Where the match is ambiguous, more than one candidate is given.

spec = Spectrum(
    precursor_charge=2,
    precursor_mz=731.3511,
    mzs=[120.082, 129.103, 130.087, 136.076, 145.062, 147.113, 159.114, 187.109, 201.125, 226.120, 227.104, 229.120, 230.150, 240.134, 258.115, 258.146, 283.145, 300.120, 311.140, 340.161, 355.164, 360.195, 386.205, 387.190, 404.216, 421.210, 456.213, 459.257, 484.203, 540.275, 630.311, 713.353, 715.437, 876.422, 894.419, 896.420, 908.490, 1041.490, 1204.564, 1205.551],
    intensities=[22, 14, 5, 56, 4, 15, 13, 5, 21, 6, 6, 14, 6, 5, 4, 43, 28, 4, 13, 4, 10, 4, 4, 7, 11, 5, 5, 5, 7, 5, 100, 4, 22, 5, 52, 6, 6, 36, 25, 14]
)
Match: SGIYFYTPEQEK 99%
PTMs: none
Precursor error: +3.6 ppm
Bond coverage: 7 of 11
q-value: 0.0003
Neutral mass: 1460.688 Da
Order not shown by the fragments: S1-G2, Y6-T7, P8-E9, Q10-E11
Fragment matches:
m/z 120.082: immonium F
m/z 129.103: y1-H2O
m/z 130.087: y1-NH3
m/z 136.076: immonium Y
m/z 145.062: b2
m/z 147.113: y1
m/z 227.104: internal PE
m/z 230.150: a3
m/z 240.134: b3-H2O
m/z 258.146: b3
m/z 283.145: internal YF-CO
m/z 311.140: internal YF
m/z 355.164: internal PEQ
m/z 386.205: y3-H2O
m/z 387.190: y3-NH3
m/z 404.216: y3
m/z 421.210: b4
m/z 456.213: internal TPEQ
m/z 484.203: internal PEQE
m/z 630.311: y5
m/z 713.353: y6-H2O
m/z 876.422: y7-H2O
m/z 894.419: y7
m/z 1041.490: y8
m/z 1204.564: y9

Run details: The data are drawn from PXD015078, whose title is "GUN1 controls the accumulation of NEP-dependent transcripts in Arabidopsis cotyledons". The sample was prepared from Arabidopsis thaliana. Recorded for this sample: strain: Col-0; genotype: wild type; material: seedlings (cotyledons); treatment: none (no lincomycin); time: 6 days after sowing; extract: soluble protein fraction. The peptides come from proteins digested with trypsin. Spectra from Q Exactive.